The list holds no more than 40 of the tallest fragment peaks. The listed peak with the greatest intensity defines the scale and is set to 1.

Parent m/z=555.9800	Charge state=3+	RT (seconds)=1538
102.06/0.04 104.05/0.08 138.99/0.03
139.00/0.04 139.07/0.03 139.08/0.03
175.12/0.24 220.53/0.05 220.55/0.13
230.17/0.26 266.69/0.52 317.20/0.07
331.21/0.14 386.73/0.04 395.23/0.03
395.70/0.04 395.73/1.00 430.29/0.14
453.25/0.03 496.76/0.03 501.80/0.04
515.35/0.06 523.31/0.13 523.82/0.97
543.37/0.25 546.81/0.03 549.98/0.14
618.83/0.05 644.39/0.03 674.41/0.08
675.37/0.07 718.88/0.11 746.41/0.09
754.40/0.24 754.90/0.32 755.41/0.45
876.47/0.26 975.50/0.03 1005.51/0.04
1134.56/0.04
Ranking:
#1 [+229.1629]-SLIMSDEEK[+229.1629]R, confident, 99%
Modified residues: a TMT 6/10/11-plex tag on the N-terminus and a TMT 6/10/11-plex tag on K9
Calculated monoisotopic mass: 1664.9173 Da
Precursor error: +0.5 ppm
Explained intensity: 58%
Bonds covered: 9 of 9
From protein: ATP-dependent zinc metalloprotease FtsH (ftsH, A0ABX6NET4)
Measured neutral mass: 1664.918 Da
What each peak is:
102.06,imm E
104.05,imm M
175.12,y1
230.17,tag ion
266.69,y2++
317.20,b1
331.21,y3++
386.73,y4-H2O++
395.73,y4++
430.29,b2
453.25,y5++
496.76,y6++
515.35,y2-NH3
543.37,b3
549.98,parent-H2O+++
618.83,y8++
644.39,y3-NH3
674.41,b4
675.37,y9++
746.41,b9++
876.47,b6
975.50,y6-NH3
1005.51,b7
1134.56,b8

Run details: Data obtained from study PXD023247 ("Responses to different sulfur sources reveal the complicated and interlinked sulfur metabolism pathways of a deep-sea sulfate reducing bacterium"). The sample was prepared from Oceanidesulfovibrio marinus. Recorded for this sample: run type: fraction series; strain: CS1; material: cells. Proteolytic enzyme: trypsin. Peptides were fragmented with HCD and the spectra were recorded on Q Exactive Plus.